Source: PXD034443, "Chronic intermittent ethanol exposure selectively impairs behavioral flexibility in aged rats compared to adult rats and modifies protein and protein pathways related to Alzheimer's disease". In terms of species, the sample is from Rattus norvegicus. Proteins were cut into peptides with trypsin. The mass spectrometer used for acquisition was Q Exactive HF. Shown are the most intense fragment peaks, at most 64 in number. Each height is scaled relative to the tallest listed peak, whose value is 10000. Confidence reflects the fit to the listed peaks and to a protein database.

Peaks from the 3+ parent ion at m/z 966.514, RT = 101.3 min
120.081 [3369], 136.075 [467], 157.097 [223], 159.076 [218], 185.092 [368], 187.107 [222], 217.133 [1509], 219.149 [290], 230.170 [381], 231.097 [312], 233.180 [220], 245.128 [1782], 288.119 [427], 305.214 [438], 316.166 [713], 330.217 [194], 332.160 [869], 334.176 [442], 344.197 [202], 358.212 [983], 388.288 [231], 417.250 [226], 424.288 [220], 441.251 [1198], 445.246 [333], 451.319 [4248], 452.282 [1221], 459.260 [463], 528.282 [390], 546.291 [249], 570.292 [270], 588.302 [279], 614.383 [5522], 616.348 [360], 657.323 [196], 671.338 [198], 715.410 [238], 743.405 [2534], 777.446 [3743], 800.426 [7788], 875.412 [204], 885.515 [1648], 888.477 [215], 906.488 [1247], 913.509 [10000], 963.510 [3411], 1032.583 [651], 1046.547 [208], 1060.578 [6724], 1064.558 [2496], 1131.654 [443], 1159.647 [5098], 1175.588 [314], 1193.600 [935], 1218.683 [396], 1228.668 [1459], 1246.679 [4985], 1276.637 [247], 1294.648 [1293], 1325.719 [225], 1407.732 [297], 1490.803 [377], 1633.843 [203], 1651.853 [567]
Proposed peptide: (+304.21)-FYQGIFVSPFLTETGEYYK(+304.21)
ID confidence: confident
Matched intensity: 95% | Bonds covered: 16 of 18 | Precursor neutral mass: 2896.520 Da | Stretches of unproven order: Y2-Q3, P9-F10
Fragment assignments:
120.081 [3369] = immonium F, 136.075 [467] = immonium Y, 157.097 [223] = int SP-CO, 159.076 [218] = int TG, 185.092 [368] = int SP, 187.107 [222] = int VS, 217.133 [1509] = int PF-CO, 219.149 [290] = ?, 230.170 [381] = ?, 231.097 [312] = int TE, 233.180 [220] = ?, 245.128 [1782] = int PF, 288.119 [427] = int ETG, 305.214 [438] = tag ion, 316.166 [713] = int FVS-H2O, 330.217 [194] = ?, 332.160 [869] = int SPF, 334.176 [442] = int FVS, 344.197 [202] = ?, 358.212 [983] = int PFL, 388.288 [231] = ?, 417.250 [226] = int GIFV, 424.288 [220] = a1, 441.251 [1198] = ?, 445.246 [333] = int SPFL, 451.319 [4248] = y1, 452.282 [1221] = b1, 459.260 [463] = int PFLT, 528.282 [390] = ?, 546.291 [249] = ?, 570.292 [270] = ?, 588.302 [279] = y7-H2O(2+), 614.383 [5522] = y2, 616.348 [360] = ?, 657.323 [196] = ?, 671.338 [198] = ?, 715.410 [238] = a3, 743.405 [2534] = b3, 777.446 [3743] = y3, 800.426 [7788] = b4, 875.412 [204] = ?, 885.515 [1648] = a5, 888.477 [215] = y4-H2O, 906.488 [1247] = y4, 913.509 [10000] = b5, 963.510 [3411] = y5, 1032.583 [651] = a6, 1046.547 [208] = y6-H2O, 1060.578 [6724] = b6, 1064.558 [2496] = y6, 1131.654 [443] = a7, 1159.647 [5098] = b7, 1175.588 [314] = y7-H2O, 1193.600 [935] = y7, 1218.683 [396] = a8, 1228.668 [1459] = b8-H2O, 1246.679 [4985] = b8, 1276.637 [247] = y8-H2O, 1294.648 [1293] = y8, 1325.719 [225] = b9-H2O, 1407.732 [297] = y9, 1490.803 [377] = b10, 1633.843 [203] = y11-H2O, 1651.853 [567] = y11